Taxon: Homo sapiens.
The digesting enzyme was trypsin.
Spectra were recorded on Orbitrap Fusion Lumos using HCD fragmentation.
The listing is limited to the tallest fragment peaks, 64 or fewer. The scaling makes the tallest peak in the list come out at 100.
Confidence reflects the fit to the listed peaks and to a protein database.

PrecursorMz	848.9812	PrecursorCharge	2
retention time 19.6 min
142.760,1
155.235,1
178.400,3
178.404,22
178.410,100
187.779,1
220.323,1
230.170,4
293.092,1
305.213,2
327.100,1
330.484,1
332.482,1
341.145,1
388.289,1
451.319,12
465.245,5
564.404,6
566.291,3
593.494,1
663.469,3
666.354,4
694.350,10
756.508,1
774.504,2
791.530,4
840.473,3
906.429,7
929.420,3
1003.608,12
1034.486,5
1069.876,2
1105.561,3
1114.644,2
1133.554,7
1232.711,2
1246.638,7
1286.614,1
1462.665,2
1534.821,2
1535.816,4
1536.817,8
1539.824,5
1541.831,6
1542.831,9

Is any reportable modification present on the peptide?
Yes. To be listed: a TMTpro tag on the N-terminus, carbamidomethylation on C1 and a TMTpro tag on K9.

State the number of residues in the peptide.
Peptide length = 9 residues.

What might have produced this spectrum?
[TMTpro]-C[Carbamidomethyl]TQPDQVIK[TMTpro], probability 0.99

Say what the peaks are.
| m/z | ion |
|---|---|
| 305.213 | cleaved tag |
| 341.145 | int. QPD |
| 451.319 | y1 |
| 465.245 | b1 |
| 564.404 | y2 |
| 566.291 | b2 |
| 663.469 | y3 |
| 666.354 | a3 |
| 694.350 | b3 |
| 774.504 | y4-NH3 |
| 791.530 | y4 |
| 840.473 | prec-NH3++ |
| 906.429 | b5 |
| 1003.608 | y6 |
| 1034.486 | b6 |
| 1105.561 | a7 |
| 1114.644 | y7-NH3 |
| 1133.554 | b7 |
| 1232.711 | y8 |
| 1246.638 | b8 |